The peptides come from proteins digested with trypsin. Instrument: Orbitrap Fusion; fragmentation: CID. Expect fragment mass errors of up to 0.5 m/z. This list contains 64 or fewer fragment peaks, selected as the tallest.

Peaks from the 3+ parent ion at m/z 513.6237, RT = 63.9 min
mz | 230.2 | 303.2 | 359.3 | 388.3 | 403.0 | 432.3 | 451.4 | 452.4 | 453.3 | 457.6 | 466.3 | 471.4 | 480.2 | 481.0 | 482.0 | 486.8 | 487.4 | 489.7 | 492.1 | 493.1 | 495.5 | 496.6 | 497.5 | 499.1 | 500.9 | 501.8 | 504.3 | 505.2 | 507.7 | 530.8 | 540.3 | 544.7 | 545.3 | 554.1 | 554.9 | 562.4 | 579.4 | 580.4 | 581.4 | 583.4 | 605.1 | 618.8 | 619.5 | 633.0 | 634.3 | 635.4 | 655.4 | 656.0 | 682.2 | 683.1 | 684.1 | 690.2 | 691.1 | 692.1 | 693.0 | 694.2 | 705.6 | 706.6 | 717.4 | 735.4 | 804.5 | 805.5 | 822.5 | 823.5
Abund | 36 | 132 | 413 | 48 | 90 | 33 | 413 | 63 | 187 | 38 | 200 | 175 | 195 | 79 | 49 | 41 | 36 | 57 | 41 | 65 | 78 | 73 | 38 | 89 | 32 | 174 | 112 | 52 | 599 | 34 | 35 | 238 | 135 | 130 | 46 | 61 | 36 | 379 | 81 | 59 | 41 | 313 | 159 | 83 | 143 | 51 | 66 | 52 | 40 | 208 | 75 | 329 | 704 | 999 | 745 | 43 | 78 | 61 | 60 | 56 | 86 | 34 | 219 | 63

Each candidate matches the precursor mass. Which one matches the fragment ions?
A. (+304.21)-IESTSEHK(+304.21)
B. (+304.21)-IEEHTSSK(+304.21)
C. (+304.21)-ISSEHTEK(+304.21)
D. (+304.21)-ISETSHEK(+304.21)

Final answer: D, (+304.21)-ISETSHEK(+304.21).

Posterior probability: 99%
Annotated peaks: 451.4 y1, 580.4 y2, 804.5 y4, 453.3 y5^2, 634.3 b3, 735.4 b4, 822.5 b5, 480.2 b6^2, 544.7 b7^2, 562.4 y2-H2O, 471.4 b6-H2O^2, 359.3 b4-H2O^2 or y3^2, 403.0 y4^2 or b5-H2O^2, 507.7 parent-H2O^3, 452.4 y1 M+1, 581.4 y2 M+1, 635.4 b3 M+1, 805.5 y4 M+1, 823.5 b5 M+1